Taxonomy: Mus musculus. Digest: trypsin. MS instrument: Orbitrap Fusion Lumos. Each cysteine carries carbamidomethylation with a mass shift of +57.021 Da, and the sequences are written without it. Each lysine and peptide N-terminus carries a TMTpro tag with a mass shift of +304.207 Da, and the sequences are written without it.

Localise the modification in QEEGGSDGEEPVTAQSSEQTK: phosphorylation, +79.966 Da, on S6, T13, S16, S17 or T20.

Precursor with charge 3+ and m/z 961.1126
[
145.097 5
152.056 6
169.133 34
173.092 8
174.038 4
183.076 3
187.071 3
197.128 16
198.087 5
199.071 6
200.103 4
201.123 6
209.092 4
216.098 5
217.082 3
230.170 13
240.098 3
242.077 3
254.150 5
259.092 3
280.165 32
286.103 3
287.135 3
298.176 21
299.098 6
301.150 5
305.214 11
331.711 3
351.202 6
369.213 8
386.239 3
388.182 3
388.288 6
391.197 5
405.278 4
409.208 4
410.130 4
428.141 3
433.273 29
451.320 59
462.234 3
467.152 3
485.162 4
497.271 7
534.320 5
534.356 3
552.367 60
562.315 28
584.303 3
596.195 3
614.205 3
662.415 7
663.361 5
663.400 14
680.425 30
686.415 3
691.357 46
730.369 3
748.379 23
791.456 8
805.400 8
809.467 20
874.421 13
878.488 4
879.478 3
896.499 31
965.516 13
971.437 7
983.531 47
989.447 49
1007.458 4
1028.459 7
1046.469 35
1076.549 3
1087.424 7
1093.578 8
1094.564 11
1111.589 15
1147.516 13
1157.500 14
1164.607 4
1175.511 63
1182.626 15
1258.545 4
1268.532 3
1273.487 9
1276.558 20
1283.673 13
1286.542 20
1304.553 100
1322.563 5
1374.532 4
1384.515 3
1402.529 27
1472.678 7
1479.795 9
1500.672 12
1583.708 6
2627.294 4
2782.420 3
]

S6 is the site: QEEGGS[Phospho]DGEEPVTAQSSEQTK. Compatible with b9 at 1273.487, y9 at 1283.673 and b10 at 1402.529: S6. Not compatible: T13. Modification at S6 explains y6 at 983.531, y8 at 1182.626 and b10 at 1402.529; modification at S16 does not. The ion evidence from y5 at 896.499, y6 at 983.531 and b10 at 1402.529 matches a modified S6 and not a modification on S17.

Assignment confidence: 0.99
Identified fragments: 145.097 (int TA-CO); 169.133 (int PV-CO); 173.092 (int TA); 187.071 (int EG); 197.128 (int PV); 198.087 (int QS-H2O); 199.071 (int SE-H2O); 200.103 (int AQ); 201.123 (int VT); 216.098 (int QS); 217.082 (int SE); 259.092 (int EE); 280.165 (int PVT-H2O); 287.135 (int AQS); 298.176 (int PVT); 301.150 (int TAQ); 305.214 (tag ion); 331.711 (y3-H2O++); 369.213 (int PVTA); 388.182 (int TAQS); 405.278 (a1); 433.273 (b1); 451.320 (y1); 497.271 (int PVTAQ); 534.320 (a2); 534.356 (y2-H2O); 552.367 (y2); 562.315 (b2); 584.303 (int PVTAQS); 662.415 (y3-H2O); 663.361 (a3); 663.400 (y3-NH3); 680.425 (y3); 691.357 (b3); 730.369 (b4-H2O); 748.379 (b4); 791.456 (y4-H2O); 805.400 (b5); 809.467 (y4); 874.421 (b6-H3PO4); 878.488 (y5-H2O); 879.478 (y5-NH3); 896.499 (y5); 965.516 (y6-H2O); 983.531 (y6); 989.447 (b7-H3PO4); 1046.469 (b8-H3PO4); 1087.424 (b7); 1093.578 (y7-H2O); 1094.564 (y7-NH3); 1111.589 (y7); 1164.607 (y8-H2O); 1175.511 (b9-H3PO4); 1182.626 (y8); 1273.487 (b9); 1283.673 (y9); 1304.553 (b10-H3PO4); 1374.532 (a10); 1384.515 (b10-H2O); 1402.529 (b10); 1479.795 (y11); 1500.672 (b12-H3PO4)